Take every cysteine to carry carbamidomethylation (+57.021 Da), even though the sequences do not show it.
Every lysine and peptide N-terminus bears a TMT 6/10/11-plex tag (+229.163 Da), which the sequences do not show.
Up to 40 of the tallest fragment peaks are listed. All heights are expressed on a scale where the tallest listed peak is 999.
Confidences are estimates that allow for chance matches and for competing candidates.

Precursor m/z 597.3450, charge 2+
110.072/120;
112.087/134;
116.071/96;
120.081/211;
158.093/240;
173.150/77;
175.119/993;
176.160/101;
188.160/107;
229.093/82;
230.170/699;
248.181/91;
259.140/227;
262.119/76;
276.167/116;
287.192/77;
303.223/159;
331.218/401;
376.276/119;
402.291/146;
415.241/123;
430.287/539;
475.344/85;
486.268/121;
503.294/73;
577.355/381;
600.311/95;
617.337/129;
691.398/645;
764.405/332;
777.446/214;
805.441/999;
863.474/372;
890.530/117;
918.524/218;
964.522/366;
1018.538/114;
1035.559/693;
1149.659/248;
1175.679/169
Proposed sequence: TVFNNLTR
ID confidence: 99%
Modifications: only the fixed ones
Monoisotopic mass: 1192.6767 Da
Mass error: -1.1 ppm
Intensity explained: 75%
Bond coverage: 7 of 7
Observed mass: 1192.675 Da
Peak assignments: 175.119 y1 +R, 276.167 y2 +T, 503.294 y4 +NL, 617.337 y5 +N, 764.405 y6 +F, 863.474 y7 +V, 331.218 b1 +T, 430.287 b2 +V, 577.355 b3 +F, 691.398 b4 +N, 805.441 b5 +N, 918.524 b6 +L, 158.093 y1-NH3, 259.140 y2-NH3, 486.268 y4-NH3, 600.311 y5-NH3, 303.223 a1, 402.291 a2, 777.446 a5, 890.530 a6, 229.093 int. NN, 262.119 int. FN, 112.087 immonium R-NH3, 120.081 immonium F, 230.170 whole tag

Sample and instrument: The sample is from Staphylococcus aureus. Recorded for this sample: tmt mix: ticagrelor doses and temperatures (2D thermal proteome profiling). Digest: trypsin. The experiment used Q Exactive as its mass spectrometer.